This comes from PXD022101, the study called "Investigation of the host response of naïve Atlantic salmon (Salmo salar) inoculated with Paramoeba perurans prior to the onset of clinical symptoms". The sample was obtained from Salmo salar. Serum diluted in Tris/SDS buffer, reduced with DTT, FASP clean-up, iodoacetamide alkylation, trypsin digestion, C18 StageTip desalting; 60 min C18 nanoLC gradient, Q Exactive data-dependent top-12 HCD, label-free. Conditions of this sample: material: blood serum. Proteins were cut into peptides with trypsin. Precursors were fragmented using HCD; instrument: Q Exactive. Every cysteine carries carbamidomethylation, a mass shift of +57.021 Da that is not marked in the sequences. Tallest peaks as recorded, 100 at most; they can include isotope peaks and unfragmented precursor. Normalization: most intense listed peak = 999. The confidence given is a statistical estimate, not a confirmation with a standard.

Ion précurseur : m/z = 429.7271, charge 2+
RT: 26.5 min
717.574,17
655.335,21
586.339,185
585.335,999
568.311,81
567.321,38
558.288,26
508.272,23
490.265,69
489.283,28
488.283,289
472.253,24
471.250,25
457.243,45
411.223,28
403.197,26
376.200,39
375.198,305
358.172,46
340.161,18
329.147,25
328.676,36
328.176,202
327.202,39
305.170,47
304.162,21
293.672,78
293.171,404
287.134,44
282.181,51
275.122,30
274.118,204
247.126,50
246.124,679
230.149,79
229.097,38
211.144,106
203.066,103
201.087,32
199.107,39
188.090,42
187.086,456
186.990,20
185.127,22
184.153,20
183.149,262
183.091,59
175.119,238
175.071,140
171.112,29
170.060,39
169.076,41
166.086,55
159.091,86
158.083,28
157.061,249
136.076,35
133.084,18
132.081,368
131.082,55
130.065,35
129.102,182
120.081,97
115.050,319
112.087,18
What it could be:
1. SWPLAER (0.99)
Modified residues: none
Monoisotopic mass: 857.4396 Da
Bond coverage: 5 of 6
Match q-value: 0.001
Labelled peaks: 585.335 y5, 246.124 a2, 293.171 y5^2, 375.198 y3, 488.283 y4, 183.149 internal-PL-CO, 175.119 y1, 274.118 b2, 586.339 y5 13C, 211.144 internal-PL, 159.091 imm W, 568.311 y5-NH3, 293.672 y5^2 13C, 282.181 internal-PLA, 247.126 a2 13C, 358.172 y3-NH3, 287.134 y2-NH3, 376.200 y3 13C, 567.321 y5-H2O, 201.087 internal-AE, 275.122 b2 13C, 411.223 internal-PLAE, 489.283 y4 13C, 185.127 internal-LA, 304.162 y2, 184.153 internal-PL-CO 13C, 112.087 imm R-NH3